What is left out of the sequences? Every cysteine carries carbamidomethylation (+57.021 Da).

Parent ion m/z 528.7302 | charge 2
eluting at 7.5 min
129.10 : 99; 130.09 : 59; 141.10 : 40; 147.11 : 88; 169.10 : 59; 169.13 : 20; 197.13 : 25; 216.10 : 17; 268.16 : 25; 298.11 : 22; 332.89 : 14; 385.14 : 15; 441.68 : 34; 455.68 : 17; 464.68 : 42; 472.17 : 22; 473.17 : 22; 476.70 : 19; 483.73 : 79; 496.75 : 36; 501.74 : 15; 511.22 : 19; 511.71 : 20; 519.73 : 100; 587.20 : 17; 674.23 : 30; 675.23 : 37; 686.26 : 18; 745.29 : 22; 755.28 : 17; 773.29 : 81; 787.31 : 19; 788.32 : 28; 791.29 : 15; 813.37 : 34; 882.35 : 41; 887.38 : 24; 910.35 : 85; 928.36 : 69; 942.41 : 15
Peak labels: [(147.11, "y1 +K"), (942.41, "y7"), (686.26, "b5"), (773.29, "b6 +S"), (910.35, "b7 +H"), (455.68, "b7++"), (129.10, "y1-H2O"), (130.09, "y1-NH3"), (755.28, "b6-H2O"), (745.29, "a6"), (882.35, "a7"), (519.73, "p-H2O++")]
First choice: NECFLSHK plus a sodium ion in place of a proton (+21.982 Da), site not determined, probability 85%

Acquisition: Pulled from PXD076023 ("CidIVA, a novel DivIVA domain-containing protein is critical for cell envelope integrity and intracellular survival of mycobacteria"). Experimental condition: organism: Mycobacterium smegmatis; material: cell lysate immunoprecipitate; treatment: anti-FLAG pull-down; time: 12 h growth. The proteins had been digested by trypsin. The instrument was orbitrap, and the fragmentation method was HCD.